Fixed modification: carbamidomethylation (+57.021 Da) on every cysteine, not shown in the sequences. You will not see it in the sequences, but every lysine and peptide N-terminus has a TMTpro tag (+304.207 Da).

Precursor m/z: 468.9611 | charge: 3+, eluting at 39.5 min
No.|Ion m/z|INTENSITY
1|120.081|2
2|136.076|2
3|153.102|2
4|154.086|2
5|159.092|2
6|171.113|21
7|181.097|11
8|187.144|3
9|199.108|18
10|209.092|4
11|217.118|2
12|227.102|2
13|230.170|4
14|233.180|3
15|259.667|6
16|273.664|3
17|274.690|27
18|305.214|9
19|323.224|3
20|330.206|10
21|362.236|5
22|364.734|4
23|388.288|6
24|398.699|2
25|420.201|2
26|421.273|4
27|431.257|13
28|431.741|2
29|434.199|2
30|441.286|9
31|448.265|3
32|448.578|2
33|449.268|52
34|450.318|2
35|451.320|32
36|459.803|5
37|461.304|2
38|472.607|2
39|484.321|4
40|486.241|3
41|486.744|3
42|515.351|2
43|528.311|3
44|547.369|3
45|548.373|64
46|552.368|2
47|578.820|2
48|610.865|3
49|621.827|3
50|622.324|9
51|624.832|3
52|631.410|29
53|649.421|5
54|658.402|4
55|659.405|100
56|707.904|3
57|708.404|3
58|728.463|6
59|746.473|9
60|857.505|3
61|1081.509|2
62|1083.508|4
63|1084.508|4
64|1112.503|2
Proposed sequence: GSPLPTPK, 99%
Modifications: only the fixed ones | Elemental formula: C52[13C]14H111N11[15N]4O17 | Monoisotopic mass: 1403.8633 Da | Precursor mass error: -1.3 ppm | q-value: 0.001 | Protein match: Serine/threonine-protein kinase BRSK2 (Brsk2, Q69Z98) | Neutral mass: 1403.861 Da | Stretches of unproven order: P3-L4
Peaks accounted for:
451.320  y1+
548.373  y2+
274.690  y2++
649.421  y3+
746.473  y4+
362.236  b1+
449.268  b2+
659.405  b4+
857.505  b6+
631.410  y3-H2O+
728.463  y4-H2O+
364.734  y4-H2O++
431.257  b2-H2O+
528.311  b3-H2O+
421.273  a2+
171.113  internal-PT-CO
181.097  internal-PT-H2O
199.108  internal-PT
305.214  cleaved tag

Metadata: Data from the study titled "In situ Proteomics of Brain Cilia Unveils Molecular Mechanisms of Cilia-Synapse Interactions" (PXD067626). The sample originates from Mus musculus. Proteolytic enzyme: trypsin. Fragmentation | HCD.